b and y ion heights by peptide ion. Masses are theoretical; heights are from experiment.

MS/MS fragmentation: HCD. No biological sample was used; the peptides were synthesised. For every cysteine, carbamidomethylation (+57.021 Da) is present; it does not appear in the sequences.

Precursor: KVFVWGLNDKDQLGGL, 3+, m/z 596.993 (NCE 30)
> 132.102=82 = y1
> 189.123=100 = y2
> 228.171=12 = b2
> 246.145=38 = y3
> 359.229=9 = y4
> 375.239=13 = b3
> 474.307=46 = b4
> 480.243=7 = y9²⁺
> 651.846=13 = b11²⁺
> 658.336=8 = y12²⁺
> 660.387=38 = b5
> 707.870=6 = y13²⁺
> 715.875=49 = b12²⁺
> 717.408=63 = b6
> 730.409=15 = y7
> 772.417=24 = b13²⁺
> 800.928=15 = b14²⁺
> 829.438=18 = b15²⁺
> 830.492=40 = b7
> 845.436=24 = y8
> 944.535=7 = b8
> 959.479=29 = y9

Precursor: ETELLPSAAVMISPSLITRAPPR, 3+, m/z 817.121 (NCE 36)
> 175.119=4 = y1
> 231.098=7 = b2
> 272.172=1 = y2
> 360.140=19 = b3
> 369.224=6 = y3
> 440.262=4 = y4
> 473.224=6 = b4
> 554.335=3 = y10²⁺
> 597.851=5 = y11²⁺
> 654.393=4 = y12²⁺
> 719.914=8 = y13²⁺
> 769.448=6 = y14²⁺
> 804.966=4 = y15²⁺
> 840.485=4 = y16²⁺
> 884.001=7 = y17²⁺
> 932.527=100 = y18²⁺
> 989.069=12 = y19²⁺
> 1045.611=4 = y20²⁺
> 1107.663=4 = y10
> 1110.133=2 = y21²⁺
> 1194.695=5 = y11
> 1307.779=2 = y12
> 1438.820=4 = y13

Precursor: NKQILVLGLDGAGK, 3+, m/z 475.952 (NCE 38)
> 147.113=23 = y1
> 204.134=46 = y2
> 243.145=23 = b2
> 275.171=21 = y3
> 332.193=66 = y4
> 365.708=1 = y8²⁺
> 371.204=25 = b3
> 447.220=55 = y5
> 484.288=73 = b4
> 560.304=22 = y6
> 597.372=45 = b5
> 617.325=100 = y7
> 696.440=25 = b6
> 730.409=42 = y8
> 829.478=9 = y9
> 866.546=1 = b8

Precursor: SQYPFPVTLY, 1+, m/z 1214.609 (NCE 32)
> 182.081=5 = y1
> 216.098=81 = b2
> 295.165=5 = y2
> 379.161=35 = b3
> 396.213=17 = y3
> 476.214=15 = b4
> 495.281=3 = y4
> 592.334=100 = y5
> 623.282=10 = b5
> 720.335=3 = b6
> 739.403=10 = y6
> 819.404=5 = b7
> 836.455=19 = y7
> 920.451=2 = b8
> 999.519=12 = y8
> 1033.535=1 = b9

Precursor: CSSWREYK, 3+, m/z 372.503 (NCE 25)
> 147.113=22 = y1
> 248.070=7 = b2
> 298.164=23 = y4²⁺
> 310.176=38 = y2
> 339.145=2 = b5²⁺
> 391.203=45 = y5²⁺
> 403.666=8 = b6²⁺
> 434.719=98 = y6²⁺
> 439.219=3 = y3
> 478.235=100 = y7²⁺
> 485.198=7 = b7²⁺
> 595.320=5 = y4
> 781.399=9 = y5
> 806.325=5 = b6